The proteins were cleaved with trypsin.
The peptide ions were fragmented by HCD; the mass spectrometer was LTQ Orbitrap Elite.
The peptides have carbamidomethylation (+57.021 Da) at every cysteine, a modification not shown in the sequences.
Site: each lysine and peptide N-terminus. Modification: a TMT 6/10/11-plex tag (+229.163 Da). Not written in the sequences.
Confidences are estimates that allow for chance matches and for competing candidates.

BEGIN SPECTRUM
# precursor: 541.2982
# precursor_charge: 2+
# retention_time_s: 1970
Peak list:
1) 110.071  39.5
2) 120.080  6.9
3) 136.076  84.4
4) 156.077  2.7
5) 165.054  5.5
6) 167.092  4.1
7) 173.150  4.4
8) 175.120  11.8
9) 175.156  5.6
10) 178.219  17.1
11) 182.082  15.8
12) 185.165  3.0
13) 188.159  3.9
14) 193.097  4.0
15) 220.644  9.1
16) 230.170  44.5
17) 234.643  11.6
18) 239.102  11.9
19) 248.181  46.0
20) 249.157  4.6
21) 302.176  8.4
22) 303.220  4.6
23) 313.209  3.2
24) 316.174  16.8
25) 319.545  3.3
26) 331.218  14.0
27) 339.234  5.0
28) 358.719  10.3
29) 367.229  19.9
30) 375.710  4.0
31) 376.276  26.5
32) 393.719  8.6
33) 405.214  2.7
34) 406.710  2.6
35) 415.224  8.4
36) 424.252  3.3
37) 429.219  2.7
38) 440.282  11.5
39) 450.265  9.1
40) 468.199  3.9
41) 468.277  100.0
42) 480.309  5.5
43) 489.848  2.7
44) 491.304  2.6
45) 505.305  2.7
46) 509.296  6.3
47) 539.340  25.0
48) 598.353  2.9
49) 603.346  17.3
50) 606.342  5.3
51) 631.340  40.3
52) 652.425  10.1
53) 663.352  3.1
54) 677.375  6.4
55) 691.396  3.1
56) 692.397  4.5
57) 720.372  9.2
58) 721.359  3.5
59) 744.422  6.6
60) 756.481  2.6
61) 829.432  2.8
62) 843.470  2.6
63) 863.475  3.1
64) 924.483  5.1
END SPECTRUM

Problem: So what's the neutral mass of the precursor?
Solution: Neutral mass = 2 × (m/z − 1.00728) = 1080.582 Da.

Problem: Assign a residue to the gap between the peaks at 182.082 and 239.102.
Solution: The residue mass of glycine (G) is 57.021, which matches the gap of 57.020.

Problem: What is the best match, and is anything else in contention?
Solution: THYIVGY
Estimated confidence: secure

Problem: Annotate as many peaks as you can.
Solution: 110.07: imm H; 136.08: imm Y; 182.08: y1; 230.17: cleaved tag; 239.10: y2; 303.22: a1; 331.22: b1; 440.28: a2; 450.27: b2-H2O; 468.28: b2; 603.35: a3; 631.34: b3; 744.42: b4

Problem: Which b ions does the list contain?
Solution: b1, b2, b3 and b4.